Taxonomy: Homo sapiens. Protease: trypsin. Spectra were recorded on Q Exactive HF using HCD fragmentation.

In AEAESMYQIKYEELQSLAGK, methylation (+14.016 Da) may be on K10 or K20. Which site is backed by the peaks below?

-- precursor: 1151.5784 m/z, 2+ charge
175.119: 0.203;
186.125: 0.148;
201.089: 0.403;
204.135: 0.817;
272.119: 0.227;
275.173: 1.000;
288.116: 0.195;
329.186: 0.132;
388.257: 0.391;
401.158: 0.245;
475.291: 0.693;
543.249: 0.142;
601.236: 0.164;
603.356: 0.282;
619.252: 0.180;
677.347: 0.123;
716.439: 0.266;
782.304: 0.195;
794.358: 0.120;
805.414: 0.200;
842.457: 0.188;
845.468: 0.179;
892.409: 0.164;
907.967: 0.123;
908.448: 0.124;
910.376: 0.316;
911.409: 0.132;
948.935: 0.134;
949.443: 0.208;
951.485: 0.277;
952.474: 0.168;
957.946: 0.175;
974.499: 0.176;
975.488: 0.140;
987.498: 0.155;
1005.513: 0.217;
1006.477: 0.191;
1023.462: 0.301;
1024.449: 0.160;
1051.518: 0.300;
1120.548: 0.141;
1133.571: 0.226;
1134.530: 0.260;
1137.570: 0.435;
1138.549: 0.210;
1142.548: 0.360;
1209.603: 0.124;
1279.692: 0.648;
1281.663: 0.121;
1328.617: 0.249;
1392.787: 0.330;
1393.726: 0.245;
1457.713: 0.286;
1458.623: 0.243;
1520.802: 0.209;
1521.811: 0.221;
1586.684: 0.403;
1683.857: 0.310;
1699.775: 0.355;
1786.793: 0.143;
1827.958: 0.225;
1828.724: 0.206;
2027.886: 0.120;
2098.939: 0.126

So it is K10: AEAESMYQIK[+14.0157]YEELQSLAGK. Fits K10, not K20: y(2) at 204.135, y(3) at 275.173 and y(5) at 475.291.

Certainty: good
Peak identities: y(3) at 275.173; y(2) at 204.135; y(5) at 475.291; y(11) at 1279.692; y(10) at 1137.570; b(13) at 1586.684; b(2) at 201.089; y(4) at 388.257; precursor-H2O(2+) at 1142.548; b(14) at 1699.775; y(12) at 1392.787; b(8) at 910.376; b(9) at 1023.462; y(18)(2+) at 1051.518; y(6) at 603.356; y(16)(2+) at 951.485; y(7) at 716.439; b(11) at 1328.617; y(13) isotope at 1521.811; y(13) at 1520.802; b(16)-NH3(2+) at 949.443; b(7) at 782.304; y(14)(2+) at 842.457; y(8) at 845.468; y(9) at 974.499; b(16)(2+) at 957.946; b(6)-H2O at 601.236; y(2)-H2O at 186.125; y(10)-NH3 at 1120.548; b(16)-H2O(2+) at 948.935; y(15)(2+) at 907.967